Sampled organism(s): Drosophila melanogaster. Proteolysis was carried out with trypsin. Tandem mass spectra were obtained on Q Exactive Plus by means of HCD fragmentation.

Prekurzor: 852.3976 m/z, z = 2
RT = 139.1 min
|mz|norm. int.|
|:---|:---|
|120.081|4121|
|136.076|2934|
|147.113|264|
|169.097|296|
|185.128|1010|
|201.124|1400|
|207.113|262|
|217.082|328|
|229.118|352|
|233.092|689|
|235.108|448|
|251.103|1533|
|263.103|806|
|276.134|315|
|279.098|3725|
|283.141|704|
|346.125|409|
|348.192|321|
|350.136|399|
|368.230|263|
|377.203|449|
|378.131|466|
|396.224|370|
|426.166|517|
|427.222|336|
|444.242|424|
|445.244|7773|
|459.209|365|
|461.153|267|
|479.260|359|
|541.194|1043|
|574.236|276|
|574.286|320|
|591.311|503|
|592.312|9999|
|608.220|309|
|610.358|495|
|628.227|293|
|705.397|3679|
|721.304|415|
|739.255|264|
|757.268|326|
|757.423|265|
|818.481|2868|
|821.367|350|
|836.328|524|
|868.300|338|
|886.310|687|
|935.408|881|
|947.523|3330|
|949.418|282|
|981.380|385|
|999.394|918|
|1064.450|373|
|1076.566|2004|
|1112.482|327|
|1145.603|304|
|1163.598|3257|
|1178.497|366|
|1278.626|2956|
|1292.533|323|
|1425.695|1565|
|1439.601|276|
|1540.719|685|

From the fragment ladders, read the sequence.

The neutral mass of the precursor (m/z 852.3976, 2+) is 1702.781 Da.

y ladder, read from the C-terminal end, beginning with water plus a proton (19.018):
y1 185.128: +166.110 = R(+10.01)
y2 348.192: +163.064 = Y
y3 445.244: +97.052 = P
y4 592.312: +147.068 = F
y5 705.397: +113.085 = L/I
y6 818.481: +113.084 = L/I
y7 947.523: +129.042 = E
y8 1076.566: +129.043 = E
y9 1163.598: +87.032 = S
y10 1278.626: +115.028 = D
y11 1425.695: +147.069 = F
y12 1540.719: +115.024 = D
End of the y ladder to MH+: 163.07 = Y

b-ion series, N-terminus onward, starting at 1.007 (a proton):
b2 279.098: +278.091 = a gap that fits D + Y, or F + M, or M + M(+15.99) (order open)
b3 426.166: +147.068 = F
b4 541.194: +115.028 = D
b5 628.227: +87.033 = S
b6 757.268: +129.041 = E
b7 886.310: +129.042 = E
b8 999.394: +113.084 = L/I
b9 1112.482: +113.088 = L/I

The matched sequence, YDFDSEELIFPYR(+10), has a theoretical mass of 1702.775 Da. The steps do not tell L from I, so the letters chosen there are not shown by the ladders.

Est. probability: 99%
Labelled peaks:
120.081: imm. F
136.076: imm. Y
185.128: y1
217.082: internal SE
235.108: internal DF-CO
251.103: a2
263.103: internal DF
279.098: b2
346.125: internal SEE
348.192: y2
350.136: internal FDS
378.131: internal DFD
426.166: b3
445.244: y3
459.209: internal SEEL
461.153: internal DSEE
541.194: b4
592.312: y4
628.227: b5
705.397: y5
739.255: b6-H2O
757.268: b6
818.481: y6
868.300: b7-H2O
886.310: b7
947.523: y7
981.380: b8-H2O
999.394: b8
1076.566: y8
1112.482: b9
1163.598: y9
1278.626: y10
1425.695: y11
1540.719: y12